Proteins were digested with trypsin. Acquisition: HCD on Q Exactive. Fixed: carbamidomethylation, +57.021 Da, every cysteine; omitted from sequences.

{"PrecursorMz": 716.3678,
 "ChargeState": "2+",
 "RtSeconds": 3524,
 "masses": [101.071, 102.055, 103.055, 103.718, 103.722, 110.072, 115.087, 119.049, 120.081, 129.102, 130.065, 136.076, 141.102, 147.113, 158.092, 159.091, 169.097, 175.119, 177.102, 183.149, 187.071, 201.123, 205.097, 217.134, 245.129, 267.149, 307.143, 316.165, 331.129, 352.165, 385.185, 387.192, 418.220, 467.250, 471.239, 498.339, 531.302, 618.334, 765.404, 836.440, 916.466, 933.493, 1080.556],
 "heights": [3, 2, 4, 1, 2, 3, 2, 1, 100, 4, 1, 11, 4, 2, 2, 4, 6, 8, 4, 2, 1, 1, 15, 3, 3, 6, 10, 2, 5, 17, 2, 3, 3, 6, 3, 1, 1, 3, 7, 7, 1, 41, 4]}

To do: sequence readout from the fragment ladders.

Precursor m/z 716.3678 at 2+ works out to 1430.721 Da neutral mass.

Reading from the C-terminal end, the y series starts at water plus a proton (19.018):
y1 175.119: +156.101 = R
y3 418.220: +243.101 = possibly D + Q, or E + N, or G + W
y4 531.302: +113.082 = L/I
y5 618.334: +87.032 = S
y6 765.404: +147.070 = F
y7 836.440: +71.036 = A
y8 933.493: +97.053 = P
y9 1080.556: +147.063 = F
Interval from the last y ion to the full peptide (MH+): 351.17 = a gap, left open

b series from the N-terminal end, starting value H+ (1.007):
b2 205.097: +204.090 = possibly F + G
b3 352.165: +147.068 = F

The steps fix [204.090 Da]FFPAFSL[243.101 Da]R, where a mass stands for residues that they leave open. Read L as L or I.

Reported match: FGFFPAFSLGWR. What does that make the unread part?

204.090 = FG (calculated 204.090)
243.101 = GW (calculated 243.101)
Its calculated mass is 1430.714 Da, and the precursor gives 1430.721.

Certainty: 0.99
Annotation: imm. F 120.081; internal PA-CO 141.102; y1-NH3 158.092; imm. W 159.091; internal PA 169.097; y1 175.119; a2 177.102; internal SL 201.123; b2 205.097; internal FP-CO 217.134; internal FP 245.129; internal FPA 316.165; b3 352.165; y3 418.220; y8 2+ 467.250; y4 531.302; y5 618.334; y6 765.404; y7 836.440; y8-NH3 916.466; y8 933.493; y9 1080.556